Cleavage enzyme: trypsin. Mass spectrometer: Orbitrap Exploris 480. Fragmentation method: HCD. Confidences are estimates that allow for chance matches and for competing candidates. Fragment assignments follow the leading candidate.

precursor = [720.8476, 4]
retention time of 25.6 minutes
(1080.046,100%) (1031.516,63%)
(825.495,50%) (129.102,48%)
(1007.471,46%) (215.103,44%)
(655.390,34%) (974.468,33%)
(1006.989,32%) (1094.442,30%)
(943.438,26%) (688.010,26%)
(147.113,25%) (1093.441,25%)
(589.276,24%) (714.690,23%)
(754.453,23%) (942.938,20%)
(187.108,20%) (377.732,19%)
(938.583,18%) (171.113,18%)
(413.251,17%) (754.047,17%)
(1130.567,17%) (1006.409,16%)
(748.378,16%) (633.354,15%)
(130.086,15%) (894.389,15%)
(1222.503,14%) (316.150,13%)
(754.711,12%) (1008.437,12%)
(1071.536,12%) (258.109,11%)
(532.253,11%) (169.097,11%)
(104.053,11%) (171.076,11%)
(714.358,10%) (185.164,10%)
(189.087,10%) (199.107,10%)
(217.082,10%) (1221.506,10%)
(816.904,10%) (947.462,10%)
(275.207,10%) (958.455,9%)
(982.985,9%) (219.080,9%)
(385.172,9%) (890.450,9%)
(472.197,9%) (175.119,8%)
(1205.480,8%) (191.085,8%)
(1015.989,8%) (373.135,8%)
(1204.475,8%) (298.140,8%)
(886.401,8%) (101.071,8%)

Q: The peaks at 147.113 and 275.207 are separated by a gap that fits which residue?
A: Gap 128.094: lysine (K), residue mass 128.095.

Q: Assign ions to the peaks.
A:
147.113  y1
275.207  y2
633.354  y10 2+
748.378  y12 2+
816.904  y13 2+
890.450  y14 2+
947.462  y15 2+
982.985  y16 2+
1031.516  y17 2+
688.010  y17 3+
1080.046  y18 2+
1130.567  y19 2+
754.047  y19 3+
215.103  b2
316.150  b3
129.102  y1-H2O
130.086  y1-NH3
974.468  y16-NH3 2+
1071.536  y18-NH3 2+
298.140  b3-H2O
385.172  b4-H2O
472.197  b5-H2O
187.108  a2
169.097  internal PA
171.076  internal TS-H2O
171.113  internal TP-CO
189.087  internal TS
191.085  internal SM-CO
199.107  internal TP
217.082  internal DT
219.080  internal SM
104.053  imm. M

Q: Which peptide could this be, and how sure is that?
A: VDTSSMTPPANFHDDYANRPEFLKK
Assignment confidence: confident
Runners-up: n/a
Likely also present: RLVSGAAVALQSGNDMGPEMR/3 at m/z 720.37, with y1 175.119, y4 532.253, y5 589.276, b7 655.390, b8 754.453, b9 825.495, b10 938.583, y9 1006.409, y10 1093.441, y11 1221.506